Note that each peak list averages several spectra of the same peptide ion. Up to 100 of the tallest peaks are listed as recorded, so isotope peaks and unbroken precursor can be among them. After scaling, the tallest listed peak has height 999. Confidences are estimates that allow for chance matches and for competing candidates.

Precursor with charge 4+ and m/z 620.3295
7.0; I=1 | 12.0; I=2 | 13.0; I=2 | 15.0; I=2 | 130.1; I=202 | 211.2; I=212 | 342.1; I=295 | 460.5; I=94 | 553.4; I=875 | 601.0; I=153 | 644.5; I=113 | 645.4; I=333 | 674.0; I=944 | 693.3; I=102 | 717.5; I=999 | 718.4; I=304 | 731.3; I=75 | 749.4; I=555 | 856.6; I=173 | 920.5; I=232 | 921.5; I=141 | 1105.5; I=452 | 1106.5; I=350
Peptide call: EWLKPIMFSGAIGQIDHAHISK (0.90)
Residues whose order the peaks leave open: E1-I6, M7-F8, A11-I12, G13-Q14, I15-K22
Matched peaks:
130.1,y1-NH3
460.5,y8²⁺
553.4,y10²⁺
601.0,y11-H2O²⁺
645.4,y12²⁺
674.0,y13²⁺
717.5,y14²⁺
749.4,b20³⁺ or b6-H2O
856.6,y16²⁺
920.5,y8
921.5,y8 isotope
1105.5,y10
1106.5,y10 isotope

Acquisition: The sample originates from Zea mays. The experiment used HCD for fragmentation. Expect fragment mass errors of up to 0.5 m/z.